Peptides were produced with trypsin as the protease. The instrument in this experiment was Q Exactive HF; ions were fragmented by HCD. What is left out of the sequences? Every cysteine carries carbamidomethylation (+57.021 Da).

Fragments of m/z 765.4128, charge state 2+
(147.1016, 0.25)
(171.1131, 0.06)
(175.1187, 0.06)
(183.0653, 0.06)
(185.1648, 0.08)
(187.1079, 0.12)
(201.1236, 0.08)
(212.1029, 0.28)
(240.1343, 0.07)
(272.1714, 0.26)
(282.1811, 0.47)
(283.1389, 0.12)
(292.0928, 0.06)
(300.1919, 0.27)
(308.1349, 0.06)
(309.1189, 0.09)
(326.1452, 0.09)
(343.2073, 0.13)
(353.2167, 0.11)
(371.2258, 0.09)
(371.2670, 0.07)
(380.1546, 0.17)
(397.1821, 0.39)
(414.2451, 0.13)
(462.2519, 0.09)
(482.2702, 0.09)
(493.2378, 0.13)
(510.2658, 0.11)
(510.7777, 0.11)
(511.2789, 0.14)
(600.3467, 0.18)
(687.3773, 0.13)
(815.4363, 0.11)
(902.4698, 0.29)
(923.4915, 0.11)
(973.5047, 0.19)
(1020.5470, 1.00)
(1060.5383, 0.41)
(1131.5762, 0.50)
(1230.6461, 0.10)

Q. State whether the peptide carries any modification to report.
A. No, none.

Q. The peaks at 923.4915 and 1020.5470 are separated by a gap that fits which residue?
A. The observed gap, 97.0555, agrees with the residue mass of proline (P), 97.0528.

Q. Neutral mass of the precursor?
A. The neutral mass is 1528.811 Da, from (m/z − 1.00728) × 2.

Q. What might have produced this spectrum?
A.
- NPNALPPPEPNTLR (confidence 95%)

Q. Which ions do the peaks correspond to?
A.
y1 175.12
b2 212.10
internal ALP 282.18
internal PNA 283.14
b3-H2O 308.13
b3-NH3 309.12
b3 326.15
b4-NH3 380.15
b4 397.18
y8++ 462.25
a5 482.27
b5-NH3 493.24
b5 510.27
y9++ 510.78
y9++ isotope 511.28
y5 600.35
y8 923.49
y9 1020.55
Likely also present: VSLVASASQSSVAAPR, charge 2, m/z 765.42; its peaks: b2 187.11, y2 272.17, b3 300.19, y3 343.21, y4 414.25, y7 687.38, y8 815.44, y9 902.47, y10 973.50, y11 1060.54, y12 1131.58, y13 1230.65